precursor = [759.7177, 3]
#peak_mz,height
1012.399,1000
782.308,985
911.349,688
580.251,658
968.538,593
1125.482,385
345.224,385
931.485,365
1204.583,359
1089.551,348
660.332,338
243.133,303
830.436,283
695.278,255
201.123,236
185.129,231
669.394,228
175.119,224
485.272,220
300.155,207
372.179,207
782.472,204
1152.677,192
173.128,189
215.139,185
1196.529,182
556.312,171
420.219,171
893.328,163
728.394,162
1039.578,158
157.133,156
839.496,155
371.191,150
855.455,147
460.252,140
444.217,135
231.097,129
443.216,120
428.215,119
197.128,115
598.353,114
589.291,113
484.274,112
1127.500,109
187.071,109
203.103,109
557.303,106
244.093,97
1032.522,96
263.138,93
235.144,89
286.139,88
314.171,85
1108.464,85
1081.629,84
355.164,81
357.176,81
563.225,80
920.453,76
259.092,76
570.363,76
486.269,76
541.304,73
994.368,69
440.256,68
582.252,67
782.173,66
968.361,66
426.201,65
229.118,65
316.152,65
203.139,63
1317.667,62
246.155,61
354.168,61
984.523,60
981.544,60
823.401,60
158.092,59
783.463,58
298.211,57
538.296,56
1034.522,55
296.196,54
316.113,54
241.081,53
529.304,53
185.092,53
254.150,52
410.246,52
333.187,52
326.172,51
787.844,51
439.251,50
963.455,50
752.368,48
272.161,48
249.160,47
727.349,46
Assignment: IKGGEIALGELALTESDC[Carbamidomethyl]SSAR
Chance of being right: 0.99
Competing matches: none
Mods: carbamidomethylation on C18 | Formula: C94H161N27O36S | Calculated monoisotopic mass: 2276.1318 Da | Precursor mass error: -0.2 ppm | Share of listed intensity explained: 55% | Bonds covered: 17 of 21 | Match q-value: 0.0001 | Protein: Peptidyl-prolyl cis-trans isomerase (MMYC01_204163, A0A175W743) | Taxon: Madurella mycetomatis | Measured neutral mass: 2276.131 Da
Peak annotations:
| m/z | ion |
|---|---|
| 1012.399 | y9+ |
| 782.308 | y7+ |
| 911.349 | y8+ |
| 580.251 | y5+ |
| 968.538 | b10+ |
| 1125.482 | y10+ |
| 243.133 | int. EI |
| 695.278 | y6+ |
| 185.129 | int. IA |
| 669.394 | b7+ |
| 175.119 | y1+ |
| 485.272 | b5+ |
| 300.155 | int. GEI |
| 782.472 | b8+ |
| 215.139 | int. LT |
| 1196.529 | y11+ |
| 420.219 | y4+ |
| 157.133 | int. IA-CO |
| 839.496 | b9+ |
| 371.191 | int. GEIA |
| 231.097 | int. TE |
| 197.128 | int. LT-H2O |
| 598.353 | b6+ |
| 187.071 | int. GE |
| 203.103 | int. TE-CO |
| 244.093 | int. GGE |
| 314.171 | int. EIA |
| 1108.464 | y10-NH3+ |
| 1081.629 | b11+ |
| 357.176 | int. GGEI |
| 563.225 | y5-NH3+ |
| 920.453 | b18-H2O++ |
| 570.363 | a6+ |
| 246.155 | y2+ |
| 158.092 | y1-NH3+ |
| 298.211 | int. IAL |
| 333.187 | y3+ |

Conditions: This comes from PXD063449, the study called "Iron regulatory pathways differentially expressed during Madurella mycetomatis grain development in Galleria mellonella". Source organism: Madurella mycetomatis. Sample details: strain: MM55; material: mycelia; treatment: iron limitation; time: 7 days; medium: iron-deplete yeast nitrogen base with glucose and glutamine, pH 6.5; extract: SDS lysate, FASP tryptic digest. The peptides result from digestion with trypsin. Setup: Q Exactive, HCD.